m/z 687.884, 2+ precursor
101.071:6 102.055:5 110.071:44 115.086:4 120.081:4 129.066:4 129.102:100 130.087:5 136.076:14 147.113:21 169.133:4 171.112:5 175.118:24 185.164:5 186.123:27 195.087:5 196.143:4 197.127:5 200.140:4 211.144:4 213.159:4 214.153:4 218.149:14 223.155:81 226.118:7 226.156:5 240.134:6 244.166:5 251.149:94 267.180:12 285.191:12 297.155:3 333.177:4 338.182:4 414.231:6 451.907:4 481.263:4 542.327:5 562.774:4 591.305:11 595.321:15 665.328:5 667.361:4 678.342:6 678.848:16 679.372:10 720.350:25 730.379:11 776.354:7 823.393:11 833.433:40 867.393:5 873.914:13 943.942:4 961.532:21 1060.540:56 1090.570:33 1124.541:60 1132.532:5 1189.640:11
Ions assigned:
* 102.055 = immonium E
* 175.118 = y1
* 186.123 = b2
* 267.180 = b3-H2O
* 285.191 = b3
* 414.231 = b4
* 481.263 = y8++
* 542.327 = b5
* 591.305 = y5
* 595.321 = y10++
* 679.372 = prec-NH3++
* 720.350 = y6
* 833.433 = y7
* 961.532 = y8
* 1090.570 = y9
* 1189.640 = y10
Potential peptides:
1. GKVEKLESELSR (prob. 0.99)
PTMs: none
Formula: C58H103N17O21
Explained intensity: 28%
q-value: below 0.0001
Residues whose order the peaks leave open: G1-K2, S8-S11

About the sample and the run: The analysed material came from Nasonia vitripennis. The digestion used trypsin. The mass spectrometer used for acquisition was Q Exactive HF.